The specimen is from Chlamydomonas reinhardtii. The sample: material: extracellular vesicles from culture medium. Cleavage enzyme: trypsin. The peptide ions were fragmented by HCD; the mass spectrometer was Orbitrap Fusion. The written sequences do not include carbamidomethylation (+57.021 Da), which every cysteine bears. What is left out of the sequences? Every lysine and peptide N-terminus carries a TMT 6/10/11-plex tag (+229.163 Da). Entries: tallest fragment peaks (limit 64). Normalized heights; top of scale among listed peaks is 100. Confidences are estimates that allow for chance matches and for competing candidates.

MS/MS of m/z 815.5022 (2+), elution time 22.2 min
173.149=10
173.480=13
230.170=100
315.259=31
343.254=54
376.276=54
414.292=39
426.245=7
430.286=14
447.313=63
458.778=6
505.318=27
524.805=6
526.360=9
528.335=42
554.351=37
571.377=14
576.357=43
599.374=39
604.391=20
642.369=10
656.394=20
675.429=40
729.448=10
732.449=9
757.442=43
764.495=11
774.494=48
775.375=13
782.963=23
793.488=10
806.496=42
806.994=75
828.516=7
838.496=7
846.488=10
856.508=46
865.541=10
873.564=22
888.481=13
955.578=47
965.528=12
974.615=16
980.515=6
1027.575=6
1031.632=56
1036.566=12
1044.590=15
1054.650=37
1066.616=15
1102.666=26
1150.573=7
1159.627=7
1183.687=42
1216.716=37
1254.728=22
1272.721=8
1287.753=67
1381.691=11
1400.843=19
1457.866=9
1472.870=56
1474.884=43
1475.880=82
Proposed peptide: IANAGTVVVEAK
Match probability: 99%
Mods: only the fixed ones | Bonds covered: 11 of 11 | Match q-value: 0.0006 | Protein's organism: Chlamydomonas reinhardtii | Neutral mass: 1628.990 Da | Stretches of unproven order: none
Interpreted peaks:
cleaved tag 230.170
a(1) 315.259
b(1) 343.254
y(1) 376.276
b(2) 414.292
y(2)-NH3 430.286
y(2) 447.313
b(3) 528.335
a(4) 571.377
y(3) 576.357
b(4) 599.374
b(5) 656.394
y(4) 675.429
a(6) 729.448
b(6) 757.442
y(5) 774.494
prec-H2O++ 806.496
prec-NH3++ 806.994
a(7) 828.516
b(7)-H2O 838.496
b(7) 856.508
y(6) 873.564
b(8) 955.578
y(7) 974.615
y(8) 1031.632
b(9) 1054.650
y(9) 1102.666
b(10) 1183.687
y(10) 1216.716
b(11) 1254.728
y(11) 1287.753